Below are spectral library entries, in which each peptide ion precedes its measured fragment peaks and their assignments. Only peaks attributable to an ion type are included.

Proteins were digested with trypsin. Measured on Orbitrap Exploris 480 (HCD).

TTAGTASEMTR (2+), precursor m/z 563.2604
[
1. 157.110|7% (y1-H2O)
2. 159.076|12% (internal GT)
3. 173.093|7% (internal TA)
4. 175.107|34% (a2)
5. 185.092|32% (b2-H2O)
6. 203.103|23% (b2)
7. 230.114|13% (internal TAG)
8. 256.129|18% (b3-H2O)
9. 317.147|14% (internal GTAS)
10. 389.185|8% (y7-H2O++)
11. 407.208|8% (y3)
12. 453.214|9% (y9-H2O++)
13. 536.255|6% (y4)
14. 623.282|32% (y5)
15. 694.321|37% (y6)
16. 795.368|22% (y7)
17. 834.377|10% (y8-H2O)
18. 852.389|69% (y8)
19. 905.417|10% (y9-H2O)
20. 923.426|100% (y9)
]
Posterior probability: 90%